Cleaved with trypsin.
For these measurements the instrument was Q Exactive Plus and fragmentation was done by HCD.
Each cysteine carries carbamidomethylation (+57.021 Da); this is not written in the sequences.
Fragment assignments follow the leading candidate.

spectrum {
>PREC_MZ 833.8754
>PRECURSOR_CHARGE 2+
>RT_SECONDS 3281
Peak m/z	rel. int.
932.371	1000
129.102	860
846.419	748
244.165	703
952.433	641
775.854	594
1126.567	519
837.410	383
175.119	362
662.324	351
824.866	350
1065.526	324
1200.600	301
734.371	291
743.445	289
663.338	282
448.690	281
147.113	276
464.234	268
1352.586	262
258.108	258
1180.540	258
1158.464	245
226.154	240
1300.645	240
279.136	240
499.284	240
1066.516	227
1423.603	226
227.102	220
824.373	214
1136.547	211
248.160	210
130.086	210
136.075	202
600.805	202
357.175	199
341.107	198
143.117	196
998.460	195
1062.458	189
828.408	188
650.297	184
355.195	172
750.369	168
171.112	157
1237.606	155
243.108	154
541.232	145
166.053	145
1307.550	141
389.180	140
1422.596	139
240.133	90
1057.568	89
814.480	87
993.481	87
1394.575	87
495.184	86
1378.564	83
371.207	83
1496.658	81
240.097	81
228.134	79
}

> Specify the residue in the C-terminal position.
Arginine, R.

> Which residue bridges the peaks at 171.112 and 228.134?
The observed gap, 57.022, agrees with the residue mass of glycine (G), 57.021.

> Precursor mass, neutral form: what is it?
Subtract 1.00728 from the m/z and multiply the result by 2: 1665.736 Da.

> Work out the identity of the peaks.
175.119: y1
663.338: y6
750.369: y7
837.410: y8
952.433: y9
1065.526: y10
1180.540: y11
1352.586: y13
1496.658: y15
171.112: b2
228.134: b3
1422.596: y14-NH3
143.117: a2
824.866: prec-H2O 2+
1423.603: y14-NH3 iso1

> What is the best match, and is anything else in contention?
  GLGSGDDLDSSSLNSSR [99%]

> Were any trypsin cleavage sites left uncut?
The peptide contains none.

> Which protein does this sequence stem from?
E3 ubiquitin-protein ligase RNF34 (Rnf34, Q99KR6), residues 152 to 168.